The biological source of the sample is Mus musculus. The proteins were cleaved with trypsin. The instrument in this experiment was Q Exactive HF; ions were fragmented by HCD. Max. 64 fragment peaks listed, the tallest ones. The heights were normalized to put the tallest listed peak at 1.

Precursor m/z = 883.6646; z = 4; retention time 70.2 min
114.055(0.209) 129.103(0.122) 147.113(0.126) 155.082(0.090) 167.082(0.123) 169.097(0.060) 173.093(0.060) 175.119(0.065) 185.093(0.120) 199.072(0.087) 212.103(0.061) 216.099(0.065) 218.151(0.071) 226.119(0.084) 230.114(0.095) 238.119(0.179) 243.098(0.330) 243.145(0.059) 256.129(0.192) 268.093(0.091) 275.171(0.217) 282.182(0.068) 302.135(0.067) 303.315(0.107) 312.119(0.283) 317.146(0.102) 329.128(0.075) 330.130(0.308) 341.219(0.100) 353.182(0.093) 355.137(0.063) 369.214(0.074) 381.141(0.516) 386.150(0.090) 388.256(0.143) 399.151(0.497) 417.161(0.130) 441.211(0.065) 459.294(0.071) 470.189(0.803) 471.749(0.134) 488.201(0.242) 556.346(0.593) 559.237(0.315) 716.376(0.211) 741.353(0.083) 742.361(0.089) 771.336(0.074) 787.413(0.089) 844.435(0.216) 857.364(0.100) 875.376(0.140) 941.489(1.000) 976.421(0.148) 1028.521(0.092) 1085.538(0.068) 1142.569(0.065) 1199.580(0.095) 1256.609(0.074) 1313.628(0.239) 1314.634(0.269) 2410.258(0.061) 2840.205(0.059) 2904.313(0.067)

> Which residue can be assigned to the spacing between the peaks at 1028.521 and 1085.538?
Observed 57.017, residue mass 57.021, matched to glycine (G).

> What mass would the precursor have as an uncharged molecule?
3530.629 Da, i.e. (m/z − 1.00728) × 4.

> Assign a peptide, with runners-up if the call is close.
- [Acetyl]-AESSAATQSPSVSSSSSGAEPSALGGGGGSPGAC[Carbamidomethyl]PALGAK (prob. 99%)

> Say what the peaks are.
147.11 (y_1); 218.15 (y_2); 275.17 (y_3); 388.26 (y_4); 459.29 (y_5); 556.35 (y_6); 716.38 (y_7); 787.41 (y_8); 844.44 (y_9); 941.49 (y_10); 1028.52 (y_11); 1085.54 (y_12); 1142.57 (y_13); 1199.58 (y_14); 1256.61 (y_15); 1313.63 (y_16); 114.06 (b_1); 243.10 (b_2); 330.13 (b_3); 417.16 (b_4); 488.20 (b_5); 559.24 (b_6); 875.38 (b_9); 129.10 (y_1-H2O); 312.12 (b_3-H2O); 399.15 (b_4-H2O); 470.19 (b_5-H2O); 857.36 (b_9-H2O); 302.14 (a_3); 155.08 (int(PG)); 167.08 (int(SP-H2O)); 169.10 (int(PA)); 173.09 (int(AT)); 185.09 (int(SP)); 212.10 (int(TQ-H2O)); 216.10 (int(QS)); 226.12 (int(PGA)); 230.11 (int(TQ)); 238.12 (int(PSA-H2O)); 256.13 (int(PSA)); 282.18 (int(PAL)); 317.15 (int(TQS)); 329.13 (int(AC[Carbamidomethyl]P)); 369.21 (int(PSAL)); 386.15 (int(PGAC[Carbamidomethyl])); 1314.63 (y_16 13C)

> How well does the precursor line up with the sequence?
Error in ppm: +6.4 (calculated m/z 883.6590).

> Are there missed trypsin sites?
No.

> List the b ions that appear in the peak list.
b1, b2, b3, b4, b5, b6 and b9.